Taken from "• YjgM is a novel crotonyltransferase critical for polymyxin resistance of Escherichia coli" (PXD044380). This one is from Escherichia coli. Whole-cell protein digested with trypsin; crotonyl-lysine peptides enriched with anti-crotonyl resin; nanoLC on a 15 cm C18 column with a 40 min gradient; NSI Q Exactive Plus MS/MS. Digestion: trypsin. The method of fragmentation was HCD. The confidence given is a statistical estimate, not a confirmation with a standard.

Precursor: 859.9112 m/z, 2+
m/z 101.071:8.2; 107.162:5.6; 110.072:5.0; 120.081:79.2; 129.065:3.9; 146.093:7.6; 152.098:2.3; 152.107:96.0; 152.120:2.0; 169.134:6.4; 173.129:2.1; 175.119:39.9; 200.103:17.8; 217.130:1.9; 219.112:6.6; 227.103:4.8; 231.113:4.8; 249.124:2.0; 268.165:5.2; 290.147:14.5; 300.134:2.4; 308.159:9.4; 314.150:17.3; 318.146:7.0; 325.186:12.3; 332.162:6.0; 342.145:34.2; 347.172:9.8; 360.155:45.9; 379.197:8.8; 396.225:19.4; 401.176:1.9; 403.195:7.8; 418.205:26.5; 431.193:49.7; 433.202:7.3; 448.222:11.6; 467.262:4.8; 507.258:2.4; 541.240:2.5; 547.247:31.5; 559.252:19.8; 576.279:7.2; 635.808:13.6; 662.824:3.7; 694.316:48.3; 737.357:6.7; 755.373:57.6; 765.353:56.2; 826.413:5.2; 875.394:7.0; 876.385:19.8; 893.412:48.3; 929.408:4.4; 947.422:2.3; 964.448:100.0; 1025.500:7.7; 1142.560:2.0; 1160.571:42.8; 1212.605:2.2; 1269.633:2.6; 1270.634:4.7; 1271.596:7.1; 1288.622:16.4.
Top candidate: (pyro)-QTFAQK(cr)AQAFEQDR - 99%
Modified residues: cyclisation to pyroglutamate on the N-terminus and crotonylation on K6
Mass error: +1.1 ppm
Organism: Escherichia coli
Interpreted peaks: 175.119 (y1), 290.147 (y2), 418.205 (y3), 547.247 (y4), 694.316 (y5), 765.353 (y6), 893.412 (y7), 964.448 (y8), 1160.571 (y9), 1288.622 (y10), 360.155 (b3), 431.193 (b4), 559.252 (b5), 755.373 (b6), 826.413 (b7), 1025.500 (b9), 401.176 (y3-NH3), 875.394 (y7-H2O), 876.385 (y7-NH3), 947.422 (y8-NH3), 1142.560 (y9-H2O), 1271.596 (y10-NH3), 635.808 (y10-H2O²⁺), 342.145 (b3-H2O), 541.240 (b5-H2O), 737.357 (b6-H2O), 332.162 (a3), 403.195 (a4), 200.103 (int(AQ)), 219.112 (int(FA)), 231.113 (int(TF-H2O)), 249.124 (int(TF)), 268.165 (int(K(cr)A)), 325.186 (int(QK(cr))), 347.172 (int(FAQ)), 396.225 (int(AQK(cr))), 448.222 (int(TFAQ)), 467.262 (int(AQK(cr)A)), 101.071 (immonium Q), 120.081 (immonium F)